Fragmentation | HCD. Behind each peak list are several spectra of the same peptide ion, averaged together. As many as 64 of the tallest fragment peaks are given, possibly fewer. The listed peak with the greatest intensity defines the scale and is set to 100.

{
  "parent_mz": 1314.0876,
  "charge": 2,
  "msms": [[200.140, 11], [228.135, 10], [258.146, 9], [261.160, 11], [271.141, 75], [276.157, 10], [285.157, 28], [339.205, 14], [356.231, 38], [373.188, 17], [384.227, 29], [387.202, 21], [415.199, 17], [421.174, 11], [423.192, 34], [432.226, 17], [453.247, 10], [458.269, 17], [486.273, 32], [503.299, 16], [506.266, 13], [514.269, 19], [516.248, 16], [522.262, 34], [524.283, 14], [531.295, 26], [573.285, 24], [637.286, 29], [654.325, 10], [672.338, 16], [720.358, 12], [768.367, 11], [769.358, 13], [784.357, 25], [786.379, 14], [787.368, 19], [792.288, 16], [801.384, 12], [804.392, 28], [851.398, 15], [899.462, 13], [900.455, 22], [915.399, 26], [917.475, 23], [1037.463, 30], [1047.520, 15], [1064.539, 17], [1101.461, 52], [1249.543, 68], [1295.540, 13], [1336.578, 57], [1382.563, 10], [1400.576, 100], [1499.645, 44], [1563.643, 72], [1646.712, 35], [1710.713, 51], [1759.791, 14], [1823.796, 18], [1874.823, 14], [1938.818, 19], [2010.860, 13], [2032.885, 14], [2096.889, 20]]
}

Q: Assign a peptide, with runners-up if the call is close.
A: VGNLFSADLFYSPDGEMFDVM(ox)EK 0.99

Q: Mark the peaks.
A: y12+ at 1400.576, b3+ at 271.141, y13+ at 1563.643, y11-CH4SO+ at 1249.543, y12-CH4SO+ at 1336.578, y9+ at 1101.461, y14+ at 1710.713, y13-CH4SO+ at 1499.645, a4+ at 356.231, y14-CH4SO+ at 1646.712, y3+ at 423.192, y4+ at 522.262, y9-CH4SO+ at 1037.463, b4+ at 384.227, y5+ at 637.286, int(GNL) at 285.157, b8+ at 804.392, y7+ at 915.399, b5+ at 531.295, y6+ at 784.357, y5-CH4SO+ at 573.285, b9+ at 917.475, b9-NH3+ at 900.455, y18+ at 2096.889, b8-NH3+ at 787.368, y16+ at 1938.818, b5-NH3+ at 514.269, y15+ at 1823.796, int(GNLF) at 432.226, b10+ at 1064.539, y4-CH4SO+ at 458.269, b7-NH3+ at 672.338, a5+ at 503.299, y7-CH4SO+ at 851.398, b10-NH3+ at 1047.520, b8-H2O+ at 786.379, y15-CH4SO+ at 1759.791, y16-CH4SO+ at 1874.823, y18-CH4SO+ at 2032.885, b9-H2O+ at 899.462, y11-H2O+ at 1295.540, y6-CH4SO+ at 720.358, int(LF) at 261.160, int(NL-CO) at 200.140, int(FSAD) at 421.174, int(NL) at 228.135, y12-H2O+ at 1382.563, y2+ at 276.157, y2-H2O+ at 258.146

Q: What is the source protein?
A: Purine nucleoside phosphorylase DeoD-type (deoD, P0ABP8), residues 151 to 173.

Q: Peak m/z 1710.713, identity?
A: m/z 1710.713 is identified as y14+, representing the last 14 residues (FYSPDGEMFDVMEK), charge 1+.